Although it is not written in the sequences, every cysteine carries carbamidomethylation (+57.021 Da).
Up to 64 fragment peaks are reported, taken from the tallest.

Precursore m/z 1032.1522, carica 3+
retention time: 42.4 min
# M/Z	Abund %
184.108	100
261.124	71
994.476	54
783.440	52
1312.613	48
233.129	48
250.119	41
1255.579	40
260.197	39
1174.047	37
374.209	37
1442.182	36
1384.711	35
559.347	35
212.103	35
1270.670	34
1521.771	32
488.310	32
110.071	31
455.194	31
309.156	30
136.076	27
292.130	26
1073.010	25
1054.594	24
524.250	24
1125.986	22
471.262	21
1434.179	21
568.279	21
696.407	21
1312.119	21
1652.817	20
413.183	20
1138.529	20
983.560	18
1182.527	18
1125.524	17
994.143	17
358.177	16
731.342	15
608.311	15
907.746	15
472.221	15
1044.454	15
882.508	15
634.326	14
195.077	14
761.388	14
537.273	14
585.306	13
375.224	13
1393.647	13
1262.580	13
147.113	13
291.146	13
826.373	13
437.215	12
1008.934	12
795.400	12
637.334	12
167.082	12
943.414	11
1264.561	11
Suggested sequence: NPPYLYAMSYNQMHNSEATVSHALDIK
Confidence: 99%
Could also be: none close
Mods: none
Calculated mass: 3093.4324 Da
Intensity explained: 83%
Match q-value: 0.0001
Order taken from the database: S9-Q12, S16-E17
Annotated peaks:
110.071 → imm(H)
136.076 → imm(Y)
147.113 → y1
184.108 → a2
195.077 → b2-NH3
212.103 → b2
233.129 → int. PY-CO
260.197 → y2
261.124 → int. PY
291.146 → b3-H2O
292.130 → b3-NH3
309.156 → b3
358.177 → int. PPY
374.209 → int. PYL
375.224 → y3
437.215 → int. HALD
455.194 → b4-NH3
471.262 → int. PPYL
472.221 → b4
488.310 → y4
537.273 → int. PYLY
559.347 → y5
568.279 → b5-NH3
585.306 → b5
608.311 → int. PYLYA
634.326 → int. PPYLY
696.407 → y6
731.342 → b6-NH3
761.388 → y14²⁺
783.440 → y7
882.508 → y8
983.560 → y9
994.143 → y26³⁺
994.476 → y26³⁺ isotope
1054.594 → y10
1073.010 → y19²⁺
1138.529 → y20²⁺
1174.047 → y21²⁺
1182.527 → b10-H2O
1255.579 → y22²⁺
1270.670 → y12
1312.119 → y23²⁺
1312.613 → y23²⁺ isotope
1384.711 → y13
1393.647 → y24²⁺
1442.182 → y25²⁺
1521.771 → y14
1652.817 → y15

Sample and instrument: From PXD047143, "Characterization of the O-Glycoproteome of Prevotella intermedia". The biological material was derived from Prevotella intermedia ATCC 25611 = DSM 20706. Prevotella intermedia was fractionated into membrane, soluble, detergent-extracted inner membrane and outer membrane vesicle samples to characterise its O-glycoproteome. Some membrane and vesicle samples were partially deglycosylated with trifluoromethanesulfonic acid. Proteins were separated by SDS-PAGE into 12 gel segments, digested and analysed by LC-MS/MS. Recorded for this sample: strain: ATCC 25611. The enzyme used for digestion was trypsin. MS instrument: Orbitrap Fusion Lumos.